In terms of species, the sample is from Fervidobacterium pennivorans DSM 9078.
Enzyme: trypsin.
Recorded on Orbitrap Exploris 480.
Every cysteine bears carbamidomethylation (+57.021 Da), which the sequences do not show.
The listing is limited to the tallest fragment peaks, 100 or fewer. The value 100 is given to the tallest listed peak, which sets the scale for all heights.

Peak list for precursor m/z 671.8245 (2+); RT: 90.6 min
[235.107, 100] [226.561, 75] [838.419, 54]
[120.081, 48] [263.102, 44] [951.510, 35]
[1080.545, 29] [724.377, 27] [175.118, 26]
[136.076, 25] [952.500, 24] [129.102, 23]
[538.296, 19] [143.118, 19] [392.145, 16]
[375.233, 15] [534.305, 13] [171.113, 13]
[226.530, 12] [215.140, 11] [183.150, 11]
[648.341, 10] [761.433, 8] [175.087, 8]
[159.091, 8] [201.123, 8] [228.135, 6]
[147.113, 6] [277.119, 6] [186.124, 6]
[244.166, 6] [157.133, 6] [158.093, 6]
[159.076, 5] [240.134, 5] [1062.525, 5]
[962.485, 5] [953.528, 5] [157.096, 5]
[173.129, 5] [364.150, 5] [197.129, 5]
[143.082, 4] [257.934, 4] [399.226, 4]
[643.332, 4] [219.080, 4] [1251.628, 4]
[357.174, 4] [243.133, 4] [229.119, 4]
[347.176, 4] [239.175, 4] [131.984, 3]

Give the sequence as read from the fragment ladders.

At charge 2+, a precursor m/z of 671.8245 gives a neutral mass of 1341.634 Da.

Series: y; read from: C-terminus; start: water plus a proton (19.018):
y1 175.118: +156.100 = R
y3 375.233: +200.115 = a gap, perhaps L/I + S, or T + V
y4 538.296: +163.063 = Y
y5 724.377: +186.081 = W
y6 838.419: +114.042 = N
y7 951.510: +113.091 = L/I
y8 1080.545: +129.035 = E
What remains between the final y ion and the whole peptide (MH+)? 262.10 = a gap, perhaps D + F, or M + M

b fragments, read from the N-terminus, starting with one proton (1.007):
b2 263.102: +262.095 = a gap, perhaps D + F, or M + M
b3 392.145: +129.043 = E

The steps fix [262.095 Da]ELNWY[200.115 Da]R, where a mass stands for residues that they leave open. Each L may be isoleucine.

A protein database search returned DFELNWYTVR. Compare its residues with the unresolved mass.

The gap of 262.095 is DF, calculated 262.095.
The gap of 200.115 is TV, calculated 200.116.
The peptide's calculated mass is 1341.635 Da.

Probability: 0.99
Peaks accounted for:
- y1, 175.118
- y3, 375.233
- y4, 538.296
- y5, 724.377
- y6, 838.419
- y7, 951.510
- y8, 1080.545
- b2, 263.102
- b3, 392.145
- y1-NH3, 158.093
- y8-H2O, 1062.525
- a2, 235.107
- a3, 364.150
- int. TV-CO, 173.129
- int. TV, 201.123
- int. EL-CO, 215.140
- int. LN, 228.135
- int. EL, 243.133
- int. FE, 277.119
- int. ELN, 357.174
- imm(F), 120.081
- imm(Y), 136.076
- imm(W), 159.091